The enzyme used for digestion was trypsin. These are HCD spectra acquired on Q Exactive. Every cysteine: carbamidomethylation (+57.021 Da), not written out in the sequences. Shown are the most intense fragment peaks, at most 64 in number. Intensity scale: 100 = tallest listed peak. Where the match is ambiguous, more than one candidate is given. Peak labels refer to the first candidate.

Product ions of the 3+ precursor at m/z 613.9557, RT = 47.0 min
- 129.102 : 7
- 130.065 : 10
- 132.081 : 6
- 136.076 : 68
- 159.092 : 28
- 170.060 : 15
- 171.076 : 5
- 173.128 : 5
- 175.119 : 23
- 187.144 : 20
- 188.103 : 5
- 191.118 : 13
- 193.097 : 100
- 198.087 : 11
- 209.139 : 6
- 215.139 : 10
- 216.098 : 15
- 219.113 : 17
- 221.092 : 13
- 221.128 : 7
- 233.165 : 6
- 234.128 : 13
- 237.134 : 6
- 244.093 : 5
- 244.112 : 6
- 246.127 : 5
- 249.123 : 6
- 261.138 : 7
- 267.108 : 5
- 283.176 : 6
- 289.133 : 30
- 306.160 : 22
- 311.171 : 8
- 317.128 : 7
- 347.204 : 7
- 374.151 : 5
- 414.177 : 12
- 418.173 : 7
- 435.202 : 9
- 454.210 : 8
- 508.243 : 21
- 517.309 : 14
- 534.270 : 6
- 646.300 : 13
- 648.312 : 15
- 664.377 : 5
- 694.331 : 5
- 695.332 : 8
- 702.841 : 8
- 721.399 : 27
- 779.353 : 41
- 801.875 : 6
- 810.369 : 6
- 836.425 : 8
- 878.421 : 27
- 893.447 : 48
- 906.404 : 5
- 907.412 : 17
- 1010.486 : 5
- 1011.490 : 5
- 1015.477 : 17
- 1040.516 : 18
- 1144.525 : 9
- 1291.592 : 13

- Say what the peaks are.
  {"y1": 175.12, "y3": 435.20, "y4": 534.27, "y5": 648.31, "y6": 779.35, "y7": 878.42, "y8": 1015.48, "y8²⁺": 508.24, "y9": 1144.53, "y10": 1291.59, "y10²⁺": 646.30, "y11²⁺": 702.84, "b2": 221.09, "y13-NH3²⁺": 801.88, "b3-H2O": 317.13, "b4-H2O": 418.17, "b12-H2O²⁺": 694.33, "a2": 193.10, "internal-TI-CO": 187.14, "internal-NT-CO": 188.10, "internal-NT-H2O": 198.09, "internal-HV-CO": 209.14, "internal-TI": 215.14, "internal-NT": 216.10, "internal-HV": 237.13, "internal-EH": 267.11, "internal-FEH": 414.18, "immonium Y": 136.08}

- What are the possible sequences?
  GYNTIFEHVMNVMER
Confidence: secure, 98%
Competing matches: nothing close
Probably co-isolated: WFGDGFGIATR [z=2] - y3 347.20, y5 517.31, y6 664.38, y7 721.40, y8 836.43, y9 893.45, y10 1040.52